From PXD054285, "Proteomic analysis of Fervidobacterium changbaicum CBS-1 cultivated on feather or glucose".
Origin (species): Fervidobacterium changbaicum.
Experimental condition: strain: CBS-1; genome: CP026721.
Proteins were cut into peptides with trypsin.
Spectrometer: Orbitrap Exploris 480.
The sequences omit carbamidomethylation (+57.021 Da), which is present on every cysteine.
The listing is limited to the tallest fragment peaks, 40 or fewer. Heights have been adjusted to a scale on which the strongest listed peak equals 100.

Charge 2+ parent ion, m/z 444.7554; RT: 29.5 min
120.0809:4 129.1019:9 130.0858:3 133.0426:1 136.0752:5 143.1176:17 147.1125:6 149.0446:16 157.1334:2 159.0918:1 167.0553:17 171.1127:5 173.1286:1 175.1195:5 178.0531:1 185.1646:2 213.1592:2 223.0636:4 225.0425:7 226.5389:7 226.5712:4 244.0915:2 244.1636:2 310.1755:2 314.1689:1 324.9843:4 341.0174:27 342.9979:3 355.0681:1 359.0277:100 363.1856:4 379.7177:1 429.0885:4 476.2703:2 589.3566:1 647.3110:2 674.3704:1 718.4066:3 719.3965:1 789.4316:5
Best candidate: VAEIISEK
Confidence: almost certain
Next best: none
Mods: none
Monoisotopic mass: 887.4964 Da
Mass error: -0.2 ppm
Cleavages seen: 6 of 7
From protein: Acyl carrier protein (acpP, A0ABX5QS08)
Position in protein: 10-17
Protein's organism: Fervidobacterium changbaicum
Assignments:
129.1019: y1-H2O
130.0858: y1-NH3
143.1176: a2
147.1125: y1
171.1127: b2
363.1856: y3
476.2703: y4
589.3566: y5
718.4066: y6
789.4316: y7